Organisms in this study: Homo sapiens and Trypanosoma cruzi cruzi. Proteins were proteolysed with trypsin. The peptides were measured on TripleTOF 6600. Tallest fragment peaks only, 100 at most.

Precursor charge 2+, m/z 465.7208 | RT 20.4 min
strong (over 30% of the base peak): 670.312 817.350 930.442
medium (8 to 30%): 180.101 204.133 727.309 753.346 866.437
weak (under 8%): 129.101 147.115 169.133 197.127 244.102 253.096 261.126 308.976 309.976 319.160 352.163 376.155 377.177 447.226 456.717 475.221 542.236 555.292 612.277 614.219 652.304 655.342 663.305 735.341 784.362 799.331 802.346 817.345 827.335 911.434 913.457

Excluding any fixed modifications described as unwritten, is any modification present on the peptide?
Yes. To report: oxidation on M1.

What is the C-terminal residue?
It is lysine (K).

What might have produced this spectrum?
1. M(+15.99)LDDHVGK: 0.95

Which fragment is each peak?
129.101: y1-18
147.115: y1
197.127: b2-64
204.133: y2
261.126: b2
352.163: DHV internal
376.155: b3
456.717: prec-18(2+)
555.292: y5
652.304: y6-18
663.305: b6-64
670.312: y6
727.309: b6
930.442: prec

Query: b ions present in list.
b2, b3 and b6.

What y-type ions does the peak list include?
y1, y2, y5 and y6.